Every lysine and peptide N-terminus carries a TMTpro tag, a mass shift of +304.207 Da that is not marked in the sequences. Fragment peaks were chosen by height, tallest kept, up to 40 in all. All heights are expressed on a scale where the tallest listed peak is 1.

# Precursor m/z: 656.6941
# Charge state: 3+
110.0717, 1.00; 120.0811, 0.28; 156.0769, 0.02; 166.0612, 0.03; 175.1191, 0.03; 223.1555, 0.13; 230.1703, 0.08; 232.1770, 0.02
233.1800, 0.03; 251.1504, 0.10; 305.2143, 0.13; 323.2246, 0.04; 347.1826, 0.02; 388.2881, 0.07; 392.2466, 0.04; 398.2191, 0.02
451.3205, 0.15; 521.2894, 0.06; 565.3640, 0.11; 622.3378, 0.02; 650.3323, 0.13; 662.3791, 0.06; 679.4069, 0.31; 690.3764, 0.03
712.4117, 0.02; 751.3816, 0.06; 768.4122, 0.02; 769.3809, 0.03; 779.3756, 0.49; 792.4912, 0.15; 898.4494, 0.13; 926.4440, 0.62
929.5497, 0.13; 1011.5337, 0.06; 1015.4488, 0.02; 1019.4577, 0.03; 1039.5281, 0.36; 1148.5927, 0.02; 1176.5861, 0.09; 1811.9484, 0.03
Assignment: SEEEFIHINNK
Est. probability: 0.99
Lower-ranked matches: nothing close
Modified residues: only the fixed ones; Calculated monoisotopic mass: 1967.0609 Da; Error: -0.2 ppm; Matched intensity: 90%; Bond coverage: 10 of 10; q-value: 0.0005; Protein match: Lysine--tRNA ligase (KARS1, Q15046); Order not fixed by the main ion series: none
Peak identities: H immonium (110.0717), F immonium (120.0811), int(IH-CO) (223.1555), int(IH) (251.1504), intact tag (305.2143), b1+ (392.2466), int(FIH) (398.2191), y1+ (451.3205), b2+ (521.2894), y2+ (565.3640), a3+ (622.3378), b3+ (650.3323), y3-NH3+ (662.3791), y3+ (679.4069), a4+ (751.3816), b4+ (779.3756), y4+ (792.4912), a5+ (898.4494), b5+ (926.4440), y5+ (929.5497), a6+ (1011.5337), b6+ (1039.5281), a7+ (1148.5927), b7+ (1176.5861)

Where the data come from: The sample derives from Homo sapiens. The sample was digested using trypsin. Which instrument? Q Exactive HF-X. Where isotope peaks gave a fragment's charge, it was converted to its singly charged m/z.